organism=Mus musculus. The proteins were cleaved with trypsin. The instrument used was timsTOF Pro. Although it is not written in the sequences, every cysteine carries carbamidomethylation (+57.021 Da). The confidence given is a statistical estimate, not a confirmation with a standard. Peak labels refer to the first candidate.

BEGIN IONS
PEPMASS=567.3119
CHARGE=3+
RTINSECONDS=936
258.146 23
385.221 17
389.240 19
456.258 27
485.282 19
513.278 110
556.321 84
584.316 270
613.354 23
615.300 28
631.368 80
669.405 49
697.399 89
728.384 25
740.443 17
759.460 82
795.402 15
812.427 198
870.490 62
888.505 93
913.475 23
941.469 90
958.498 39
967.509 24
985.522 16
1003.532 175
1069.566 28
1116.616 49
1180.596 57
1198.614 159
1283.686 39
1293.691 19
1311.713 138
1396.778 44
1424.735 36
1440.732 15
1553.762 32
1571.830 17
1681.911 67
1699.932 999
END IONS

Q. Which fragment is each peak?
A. 389.240 is y3+ +IEK, 631.368 is y5+ +EL, 759.460 is y6+ +K, 888.505 is y7+ +E, 1003.532 is y8+ +D, 1116.616 is y9+ +L, 385.221 is b3+ +RDL, 456.258 is b4+ +A, 513.278 is b5+ +G, 584.316 is b6+ +A, 697.399 is b7+ +L, 812.427 is b8+ +D, 941.469 is b9+ +E, 1069.566 is b10+ +K, 1198.614 is b11+ +E, 258.146 is y2-H2O+, 613.354 is y5-H2O+, 870.490 is y7-H2O+, 985.522 is y8-H2O+, 795.402 is b8-NH3+, 1180.596 is b11-H2O+, 1293.691 is b12-H2O+, 485.282 is a5+, 556.321 is a6+, 669.405 is a7+, 913.475 is a9+, 1699.932 is parent+

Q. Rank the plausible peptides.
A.
1. RDLAGALDEKELIEK | 0.99

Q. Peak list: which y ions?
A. y3, y5, y6, y7, y8 and y9.

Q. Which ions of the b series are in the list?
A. b3, b4, b5, b6, b7, b8, b9, b10 and b11.